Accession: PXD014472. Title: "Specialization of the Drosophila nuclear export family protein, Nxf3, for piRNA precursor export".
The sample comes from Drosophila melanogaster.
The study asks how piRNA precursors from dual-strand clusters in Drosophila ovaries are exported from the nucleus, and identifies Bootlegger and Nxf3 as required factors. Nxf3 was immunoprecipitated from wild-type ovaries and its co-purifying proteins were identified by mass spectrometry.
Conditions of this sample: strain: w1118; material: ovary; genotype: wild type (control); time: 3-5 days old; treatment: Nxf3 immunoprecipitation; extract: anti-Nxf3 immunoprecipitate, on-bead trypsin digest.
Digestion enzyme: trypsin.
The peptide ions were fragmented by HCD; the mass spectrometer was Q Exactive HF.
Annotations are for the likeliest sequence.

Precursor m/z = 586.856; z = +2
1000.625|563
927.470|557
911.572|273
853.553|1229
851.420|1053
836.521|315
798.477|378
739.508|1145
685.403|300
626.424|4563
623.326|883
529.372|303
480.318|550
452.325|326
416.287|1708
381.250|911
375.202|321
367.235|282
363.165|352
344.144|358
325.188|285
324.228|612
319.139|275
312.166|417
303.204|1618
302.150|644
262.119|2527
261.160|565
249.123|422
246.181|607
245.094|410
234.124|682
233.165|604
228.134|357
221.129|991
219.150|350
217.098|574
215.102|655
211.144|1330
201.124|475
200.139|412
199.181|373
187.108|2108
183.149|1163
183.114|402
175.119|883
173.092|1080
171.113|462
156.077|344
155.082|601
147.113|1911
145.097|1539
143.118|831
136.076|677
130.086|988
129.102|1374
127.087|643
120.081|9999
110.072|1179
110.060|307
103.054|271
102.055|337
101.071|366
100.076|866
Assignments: 120.081: immonium F | 626.424: y(6) | 262.119: internal-FN | 147.113: y(1) | 416.287: y(4) | 303.204: y(3) | 145.097: a(2) | 129.102: y(1)-18 | 211.144: internal-LP | 853.553: y(8) | 183.149: internal-LP-28 | 739.508: y(7) | 173.092: b(2) | 221.129: internal-TF-28 | 130.086: y(1)-17 | 381.250: internal-PIIG | 143.118: internal-IG-28 | 234.124: internal-FN-28 | 302.150: b(3)-18 | 324.228: internal-LPI | 246.181: y(2) | 155.082: b(2)-18 | 1000.625: y(9) | 480.318: internal-PIIGV | 171.113: internal-IG | 249.123: internal-TF | 200.139: internal-NL-28 | 228.134: internal-NL | 363.165: internal-TFN | 375.202: internal-FNL | 836.521: y(8)-17 | 529.372: y(5) | 325.188: internal-NLP
Possible peptides: {"ATFNLPIIGVK": "99%"}
Modifications: none | Backbone bonds with an ion: 9 of 10 | Protein: Ribosome biogenesis protein NSA2 homolog (Ip259, O76994) | Location: 189-199 | Precursor neutral mass: 1171.697 Da | Order taken from the database: A1-T2